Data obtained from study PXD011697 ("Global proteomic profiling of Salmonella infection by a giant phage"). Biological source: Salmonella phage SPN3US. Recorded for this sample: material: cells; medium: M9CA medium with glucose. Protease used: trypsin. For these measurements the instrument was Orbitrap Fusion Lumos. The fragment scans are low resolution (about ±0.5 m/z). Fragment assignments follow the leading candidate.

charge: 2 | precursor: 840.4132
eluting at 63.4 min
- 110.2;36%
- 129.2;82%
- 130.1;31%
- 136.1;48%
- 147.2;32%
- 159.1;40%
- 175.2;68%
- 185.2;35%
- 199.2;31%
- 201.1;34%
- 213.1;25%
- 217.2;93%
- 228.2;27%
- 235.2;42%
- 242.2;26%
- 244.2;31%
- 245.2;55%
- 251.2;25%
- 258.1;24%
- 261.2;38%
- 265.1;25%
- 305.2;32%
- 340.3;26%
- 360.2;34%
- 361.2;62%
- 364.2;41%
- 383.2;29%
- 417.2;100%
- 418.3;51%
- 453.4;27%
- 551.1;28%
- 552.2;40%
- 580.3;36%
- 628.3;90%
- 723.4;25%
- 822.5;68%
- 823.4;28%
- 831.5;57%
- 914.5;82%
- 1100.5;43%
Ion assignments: y1+ +R 175.2 | y5+ 628.3 | y8+ +GTK 914.5 | y9+ +W 1100.5 | y9++ 551.1 | b2+ +(+26.02)-AF 245.2 | b3+ +D 360.2 | b4+ +G 417.2 | b5+ +Y 580.3 | b2-NH3+ 228.2 | a2+ 217.2 | prec-H2O++ 831.5 | immonium Y 136.1 | immonium W 159.1
Possible sequences:
  (+26.02)-AFDGYWGTKPQIDR | 0.85
PTMs: an acetaldehyde adduct on the N-terminus; Error: +0.9 ppm; Measured neutral mass: 1678.812 Da